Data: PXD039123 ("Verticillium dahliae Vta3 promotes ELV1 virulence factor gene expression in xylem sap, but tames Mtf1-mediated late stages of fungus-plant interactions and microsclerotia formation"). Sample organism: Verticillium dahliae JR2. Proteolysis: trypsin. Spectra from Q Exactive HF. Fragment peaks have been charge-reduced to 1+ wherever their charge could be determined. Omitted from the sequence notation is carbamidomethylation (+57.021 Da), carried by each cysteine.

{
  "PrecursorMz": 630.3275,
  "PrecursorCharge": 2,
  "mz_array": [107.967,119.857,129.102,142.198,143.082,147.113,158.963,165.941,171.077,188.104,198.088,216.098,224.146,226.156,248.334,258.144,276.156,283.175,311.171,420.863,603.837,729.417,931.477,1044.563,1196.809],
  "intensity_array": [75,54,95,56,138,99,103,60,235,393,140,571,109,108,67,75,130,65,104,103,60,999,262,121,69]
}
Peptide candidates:
1) NTLSDPKVEEK	secure, 99%
Formula: C53H90N14O21 | Calculated mass: 1258.6405 Da | Matched intensity: 72% | Bond coverage: 5 of 10 | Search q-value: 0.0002 | Organism: Verticillium dahliae | Measured neutral mass: 1258.640 Da | Residues whose order the peaks leave open: N1-T2, S4-D5, P6-E9
Fragment matches: 129.102: y(1)-H2O; 147.113: y(1); 188.104: a(2); 198.088: b(2)-H2O; 216.098: b(2); 226.156: int(PK); 258.144: y(2)-H2O; 276.156: y(2); 311.171: b(3)-H2O; 729.417: y(6); 931.477: y(8); 1044.563: y(9)